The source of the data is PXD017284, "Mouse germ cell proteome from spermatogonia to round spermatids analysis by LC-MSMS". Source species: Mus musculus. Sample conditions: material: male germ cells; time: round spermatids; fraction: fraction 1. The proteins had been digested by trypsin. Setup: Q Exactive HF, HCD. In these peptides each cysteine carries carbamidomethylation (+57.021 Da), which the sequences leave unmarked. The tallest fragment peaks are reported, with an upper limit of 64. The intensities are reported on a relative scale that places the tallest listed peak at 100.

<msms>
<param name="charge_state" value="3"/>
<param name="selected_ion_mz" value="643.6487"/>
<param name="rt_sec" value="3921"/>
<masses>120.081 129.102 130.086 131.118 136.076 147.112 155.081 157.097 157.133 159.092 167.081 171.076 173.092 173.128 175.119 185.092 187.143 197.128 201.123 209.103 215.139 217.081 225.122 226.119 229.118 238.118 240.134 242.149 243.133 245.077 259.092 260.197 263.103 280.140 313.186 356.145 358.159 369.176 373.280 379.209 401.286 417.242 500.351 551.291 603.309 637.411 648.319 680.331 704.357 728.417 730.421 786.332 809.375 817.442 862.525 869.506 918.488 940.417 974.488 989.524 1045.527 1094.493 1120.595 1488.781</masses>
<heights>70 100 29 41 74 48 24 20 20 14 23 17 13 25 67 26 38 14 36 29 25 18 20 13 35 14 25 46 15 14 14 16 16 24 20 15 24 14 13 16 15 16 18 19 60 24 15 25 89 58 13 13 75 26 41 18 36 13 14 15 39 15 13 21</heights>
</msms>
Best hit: AHAVTAEEMATLTGELER
Probability correct: 99%
Lower-ranked matches: none in contention
Monoisotopic mass: 1927.9309 Da
Error: -3.5 ppm
Matched intensity: 29%
Cleavages seen: 13 of 17
Species: Mus musculus
Precursor neutral mass: 1927.924 Da
Residues whose order the peaks leave open: A1-H2, T5-A6, G14-E15, L16-E17
Assigned peaks: 175.119 y_1, 209.103 b_2, 280.140 b_3, 379.209 b_4, 417.242 y_3, 551.291 b_6, 603.309 y_5, 680.331 b_7, 704.357 y_6, 809.375 b_8, 817.442 y_7, 918.488 y_8, 940.417 b_9, 989.524 y_9, 1094.493 b_11-H2O
Likely interfering peptide: LQAMDPEEILK, charge 2, m/z 643.83; its peaks: 147.112 y_1, 242.149 b_2, 260.197 y_2, 313.186 b_3, 373.280 y_3, 728.417 y_6, 974.488 y_8, 1045.527 y_9